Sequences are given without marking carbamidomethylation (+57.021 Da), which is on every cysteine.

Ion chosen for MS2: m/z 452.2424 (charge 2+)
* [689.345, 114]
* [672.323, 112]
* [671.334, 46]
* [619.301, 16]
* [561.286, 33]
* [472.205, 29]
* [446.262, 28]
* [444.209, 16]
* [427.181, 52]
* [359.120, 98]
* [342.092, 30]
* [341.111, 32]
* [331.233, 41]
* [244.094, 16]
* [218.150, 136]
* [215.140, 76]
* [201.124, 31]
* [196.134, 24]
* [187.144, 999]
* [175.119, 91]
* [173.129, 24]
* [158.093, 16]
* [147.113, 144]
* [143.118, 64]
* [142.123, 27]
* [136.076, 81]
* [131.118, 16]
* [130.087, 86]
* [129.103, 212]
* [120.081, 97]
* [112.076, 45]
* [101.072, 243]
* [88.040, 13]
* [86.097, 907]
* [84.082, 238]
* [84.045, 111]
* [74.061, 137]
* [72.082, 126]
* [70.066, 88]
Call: TLQDDIAK
Confidence: very high, 99%
Mods: none; Formula: C38H66N10O15; Error: -0.7 ppm; Intensity explained: 82%; Cleavages seen: 6 of 7; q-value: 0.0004; Organism: Leishmania mexicana; Precursor neutral mass: 902.470 Da; Order not shown by the fragments: T1-L2
Annotated peaks:
ion	m/z
a1	74.061
imm(Q-NH3)	84.045
imm(K-NH3)	84.082
imm(L/I)	86.097
imm(D)	88.040
imm(Q)	101.072
y1-H2O	129.103
y1-NH3	130.087
y1	147.113
a2	187.144
y2-NH3	201.124
b2	215.140
y2	218.150
QD internal	244.094
y3	331.233
QDD internal	359.120
y4	446.262
LQDD internal	472.205
y5	561.286
y6-H2O	671.334
y6-NH3	672.323
y6	689.345

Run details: The sample was prepared from Leishmania mexicana MHOM/GT/2001/U1103. Experimental condition: run type: fraction series; time: promastigote stage; material: deflagellated cell bodies; extract: detergent-soluble (1% octylglucoside supernatant); fraction: gel slice 3. Digestion was done with trypsin. Acquisition instrument: Q Exactive.